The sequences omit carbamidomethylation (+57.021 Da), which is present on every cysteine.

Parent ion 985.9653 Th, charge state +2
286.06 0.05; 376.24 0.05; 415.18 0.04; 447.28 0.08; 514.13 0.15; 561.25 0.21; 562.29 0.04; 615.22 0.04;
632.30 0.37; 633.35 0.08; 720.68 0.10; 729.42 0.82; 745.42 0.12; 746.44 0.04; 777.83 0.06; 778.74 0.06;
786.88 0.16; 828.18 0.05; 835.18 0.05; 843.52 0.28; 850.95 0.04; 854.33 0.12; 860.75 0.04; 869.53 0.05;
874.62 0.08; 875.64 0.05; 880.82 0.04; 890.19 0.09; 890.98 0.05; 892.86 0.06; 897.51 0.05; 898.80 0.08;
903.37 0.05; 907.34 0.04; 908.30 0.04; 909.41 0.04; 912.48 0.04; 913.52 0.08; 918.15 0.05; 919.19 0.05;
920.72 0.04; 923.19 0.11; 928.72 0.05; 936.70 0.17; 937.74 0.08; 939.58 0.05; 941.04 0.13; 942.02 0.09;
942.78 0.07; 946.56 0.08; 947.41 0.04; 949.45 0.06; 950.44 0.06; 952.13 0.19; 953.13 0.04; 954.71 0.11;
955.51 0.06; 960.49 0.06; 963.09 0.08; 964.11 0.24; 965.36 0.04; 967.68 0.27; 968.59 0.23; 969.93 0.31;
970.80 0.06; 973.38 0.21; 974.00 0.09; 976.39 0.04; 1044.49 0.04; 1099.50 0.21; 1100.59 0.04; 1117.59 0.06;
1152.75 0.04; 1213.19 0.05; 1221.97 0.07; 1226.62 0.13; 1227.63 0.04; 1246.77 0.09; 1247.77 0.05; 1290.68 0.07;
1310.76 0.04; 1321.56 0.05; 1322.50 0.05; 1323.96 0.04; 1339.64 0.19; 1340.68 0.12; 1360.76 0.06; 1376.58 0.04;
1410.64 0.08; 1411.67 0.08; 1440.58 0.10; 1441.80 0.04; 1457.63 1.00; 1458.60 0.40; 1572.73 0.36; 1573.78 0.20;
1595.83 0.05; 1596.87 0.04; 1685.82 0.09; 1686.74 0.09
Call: VWLDPNET[Formyl]NEIANANSR
P(correct): 85%
Other possibilities: none close
Formula: C83H127N25O31
Calculated mass: 1969.9130 Da
Mass error: +1.6 ppm
Explained intensity: 56%
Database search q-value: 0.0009
Species: Homo sapiens
Order taken from the database: P5-E7, T8-E10, N15-R17
Interpreted peaks: {"1457.63": "y13", "729.42": "y13²⁺", "1458.60": "y13 iso1", "632.30": "y6", "1572.73": "y14", "843.52": "y15²⁺", "561.25": "y5", "1099.50": "y10-H2O", "1573.78": "y14 iso1", "1339.64": "b11", "936.70": "y16²⁺", "786.88": "y14²⁺", "514.13": "b4", "1226.62": "b10", "1340.68": "b11 iso1", "745.42": "y7", "854.33": "b7", "1440.58": "y13-NH3", "1686.74": "y15 iso1", "1685.82": "y15", "447.28": "y4", "1411.67": "b12 iso1", "1410.64": "b12", "633.35": "y6 iso1", "1117.59": "y10", "1322.50": "b11-NH3", "286.06": "b2", "1595.83": "b14", "376.24": "y3", "1321.56": "b11-H2O", "562.29": "y5 iso1", "1596.87": "b14 iso1", "1100.59": "y10-H2O iso1", "1227.63": "b10 iso1", "965.36": "b8-H2O", "746.44": "y7 iso1"}

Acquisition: The sample was prepared from Homo sapiens. Proximity labeling was used to identify Siglec-7 counterreceptor proteins on the chronic lymphocytic leukemia B cell line JVM-3. Cells were labeled with peroxidase-complexed wild-type Siglec-7-Fc or the binding-deficient Siglec-7(R124A)-Fc control, and biotinylated proteins were captured and identified by LC-MS/MS. Proteins were proteolysed with trypsin. Acquisition details: instrument LTQ Orbitrap Elite, fragmentation CID. Fragments were measured at unit resolution, so match them within 0.5 m/z.